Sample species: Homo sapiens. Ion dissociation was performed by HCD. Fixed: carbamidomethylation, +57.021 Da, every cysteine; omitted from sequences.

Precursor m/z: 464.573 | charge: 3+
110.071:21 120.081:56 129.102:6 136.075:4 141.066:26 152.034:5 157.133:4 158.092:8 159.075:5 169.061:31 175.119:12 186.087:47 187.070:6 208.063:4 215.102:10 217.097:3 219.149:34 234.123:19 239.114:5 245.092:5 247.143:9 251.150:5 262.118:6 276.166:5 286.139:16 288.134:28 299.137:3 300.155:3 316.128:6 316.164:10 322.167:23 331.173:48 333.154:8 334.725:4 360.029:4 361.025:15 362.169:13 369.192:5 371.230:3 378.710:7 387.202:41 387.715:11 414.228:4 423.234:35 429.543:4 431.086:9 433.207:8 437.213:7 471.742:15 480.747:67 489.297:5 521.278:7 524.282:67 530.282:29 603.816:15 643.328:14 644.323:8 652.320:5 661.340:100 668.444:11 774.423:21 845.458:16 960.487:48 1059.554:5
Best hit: ANFVDAIHTFTR (0.99)
Calculated monoisotopic mass: 1390.6993 Da
Backbone bonds with an ion: 10 of 11
Protein's organism: Homo sapiens
Order taken from the database: A1-N2
Identified fragments: imm(H) = 110.071; imm(F) = 120.081; a_2 = 158.092; int DA-28 = 159.075; b_2-17 = 169.061; y_1 = 175.119; b_2 = 186.087; int DA = 187.070; int VD = 215.102; int FV-28 = 219.149; int NF-28 = 234.123; int HT = 239.114; int FV = 247.143; int IH = 251.150; int NF = 262.118; y_2 = 276.166; int VDA = 286.139; int DAI = 300.155; b_3-17 = 316.128; y_5-18^2 = 322.167; y_5^2 = 331.173; b_3 = 333.154; int FVD = 362.169; y_6-18^2 = 378.710; y_6^2 = 387.715; y_7-18^2 = 414.228; y_3 = 423.234; int FVDA = 433.207; int DAIH = 437.213; y_8-18^2 = 471.742; y_8^2 = 480.747; y_9-18^2 = 521.278; y_4 = 524.282; y_9^2 = 530.282; y_10^2 = 603.816; y_5-18 = 643.328; y_11-17^2 = 652.320; y_5 = 661.340; y_6 = 774.423; y_7 = 845.458; y_8 = 960.487; y_9 = 1059.554